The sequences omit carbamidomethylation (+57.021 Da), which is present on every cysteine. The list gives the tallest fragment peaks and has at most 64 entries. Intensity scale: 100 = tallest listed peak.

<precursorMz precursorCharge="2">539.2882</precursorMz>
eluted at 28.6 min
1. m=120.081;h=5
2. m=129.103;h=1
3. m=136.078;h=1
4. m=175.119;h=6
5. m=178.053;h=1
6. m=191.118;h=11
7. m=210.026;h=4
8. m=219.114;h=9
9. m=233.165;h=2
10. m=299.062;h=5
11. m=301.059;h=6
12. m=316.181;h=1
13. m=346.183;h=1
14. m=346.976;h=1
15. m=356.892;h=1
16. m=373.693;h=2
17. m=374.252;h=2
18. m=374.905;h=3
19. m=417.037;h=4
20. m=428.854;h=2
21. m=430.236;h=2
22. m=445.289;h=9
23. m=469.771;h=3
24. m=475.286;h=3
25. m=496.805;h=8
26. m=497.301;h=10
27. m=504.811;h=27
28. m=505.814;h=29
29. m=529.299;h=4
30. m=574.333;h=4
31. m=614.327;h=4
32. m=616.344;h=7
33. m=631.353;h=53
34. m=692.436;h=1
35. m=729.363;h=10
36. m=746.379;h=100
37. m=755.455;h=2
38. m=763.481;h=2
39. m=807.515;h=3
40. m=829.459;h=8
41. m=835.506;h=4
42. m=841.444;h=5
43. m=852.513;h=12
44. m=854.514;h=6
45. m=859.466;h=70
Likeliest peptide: AFIDGEAAKR (very high, 99%)
Mods: none | Error: +0.4 ppm | Protein: Uncharacterized protein (CHLRE_09g398700v5, A0A2K3DCZ6) | Position in protein: 176-185 | Organism: Chlamydomonas reinhardtii
Interpreted peaks:
- y1 +R, 175.119
- y3 +AK, 374.252
- y4 +A, 445.289
- y5 +E, 574.333
- y6 +G, 631.353
- y6^2, 316.181
- y7 +D, 746.379
- y7^2, 373.693
- y8 +I, 859.466
- y8^2, 430.236
- b2 +AF, 219.114
- y6-NH3, 614.327
- a2, 191.118
- imm. F, 120.081

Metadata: The sample under study is from Chlamydomonas reinhardtii. Recorded for this sample: material: isolated lipid droplets; treatment: nitrogen starvation; genotype: abhd1-2 knockout. Digestion: trypsin. For these measurements the instrument was Q Exactive HF.